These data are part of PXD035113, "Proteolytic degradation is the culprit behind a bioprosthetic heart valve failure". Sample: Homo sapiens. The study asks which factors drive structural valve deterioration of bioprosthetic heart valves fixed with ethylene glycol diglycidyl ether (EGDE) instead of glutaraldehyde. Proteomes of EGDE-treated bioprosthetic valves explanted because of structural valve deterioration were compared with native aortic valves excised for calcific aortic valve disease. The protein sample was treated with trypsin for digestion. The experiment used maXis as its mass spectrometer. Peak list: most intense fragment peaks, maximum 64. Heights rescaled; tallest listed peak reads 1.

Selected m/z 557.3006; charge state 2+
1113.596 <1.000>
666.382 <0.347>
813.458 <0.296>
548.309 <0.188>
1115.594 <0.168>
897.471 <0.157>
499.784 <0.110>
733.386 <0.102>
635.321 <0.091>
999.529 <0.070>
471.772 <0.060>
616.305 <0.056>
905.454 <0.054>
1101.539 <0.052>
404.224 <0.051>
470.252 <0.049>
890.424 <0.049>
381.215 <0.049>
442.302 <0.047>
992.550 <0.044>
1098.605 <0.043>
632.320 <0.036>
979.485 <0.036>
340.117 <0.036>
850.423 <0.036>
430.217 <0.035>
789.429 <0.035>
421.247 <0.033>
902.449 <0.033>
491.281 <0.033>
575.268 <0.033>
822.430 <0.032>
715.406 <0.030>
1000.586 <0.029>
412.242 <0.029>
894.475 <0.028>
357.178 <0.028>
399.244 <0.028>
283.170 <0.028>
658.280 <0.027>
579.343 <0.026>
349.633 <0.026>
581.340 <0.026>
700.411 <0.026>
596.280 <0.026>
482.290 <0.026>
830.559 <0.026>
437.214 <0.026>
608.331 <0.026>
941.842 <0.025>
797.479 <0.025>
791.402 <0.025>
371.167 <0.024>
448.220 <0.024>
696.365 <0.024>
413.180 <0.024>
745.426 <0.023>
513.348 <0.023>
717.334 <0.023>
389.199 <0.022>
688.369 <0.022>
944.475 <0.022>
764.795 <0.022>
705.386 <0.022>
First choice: DGKFSVVYAK
P(correct): 99%
Chemical formula: C52H80N12O15 | Theoretical neutral mass: 1112.5866 Da | Mass error: +0.0 ppm | Explained intensity: 49% | Bond coverage: 5 of 9 | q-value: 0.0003 | Species: Homo sapiens | Precursor neutral mass: 1112.587 Da | Peptide ends: one end was not made by the enzyme
What each peak is:
381.215: y3
430.217: b4-H2O
448.220: b4
491.281: y9-NH3++
499.784: y9++
579.343: y5
616.305: b6-H2O
666.382: y6
733.386: b7
813.458: y7
1113.596: precursor